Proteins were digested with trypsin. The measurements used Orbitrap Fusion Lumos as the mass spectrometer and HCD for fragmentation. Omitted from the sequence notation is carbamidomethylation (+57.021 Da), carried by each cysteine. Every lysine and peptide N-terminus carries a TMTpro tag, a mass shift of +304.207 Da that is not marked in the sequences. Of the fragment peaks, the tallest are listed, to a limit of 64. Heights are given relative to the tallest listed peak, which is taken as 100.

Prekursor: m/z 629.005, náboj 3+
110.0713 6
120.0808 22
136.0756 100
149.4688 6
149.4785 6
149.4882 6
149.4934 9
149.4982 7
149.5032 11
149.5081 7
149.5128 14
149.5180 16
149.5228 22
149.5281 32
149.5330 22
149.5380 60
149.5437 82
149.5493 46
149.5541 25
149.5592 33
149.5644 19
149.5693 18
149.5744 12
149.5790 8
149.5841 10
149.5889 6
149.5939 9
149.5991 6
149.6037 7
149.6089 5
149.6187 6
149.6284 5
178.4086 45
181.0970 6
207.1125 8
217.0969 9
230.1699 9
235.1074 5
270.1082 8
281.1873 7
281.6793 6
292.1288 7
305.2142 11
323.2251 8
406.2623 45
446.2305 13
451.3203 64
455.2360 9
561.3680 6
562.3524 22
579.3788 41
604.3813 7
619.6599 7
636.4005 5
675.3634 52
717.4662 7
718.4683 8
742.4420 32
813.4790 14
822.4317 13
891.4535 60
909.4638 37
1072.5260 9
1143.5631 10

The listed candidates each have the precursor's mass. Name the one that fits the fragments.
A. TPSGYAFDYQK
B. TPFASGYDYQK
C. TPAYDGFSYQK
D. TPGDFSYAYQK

D, i.e. TPGDFSYAYQK.

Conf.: 99%
Fragment assignments: imm Y at 136.08 | y1+ at 451.32 | b6-H2O+ at 891.45 | b4+ at 675.36 | b1+ at 406.26 | y2+ at 579.38 | b6+ at 909.46 | y3+ at 742.44 | y2-NH3+ at 562.35 | imm F at 120.08 | y4+ at 813.48 | b5+ at 822.43 | tag ion at 305.21 | b8+ at 1143.56 | b7+ at 1072.53 | int. FS-H2O at 217.10 | int. FS-CO at 207.11 | int. PGD at 270.11 | int. YQ at 292.13 | y2-H2O+ at 561.37 | y2-NH3++ at 281.68 | int. FS at 235.11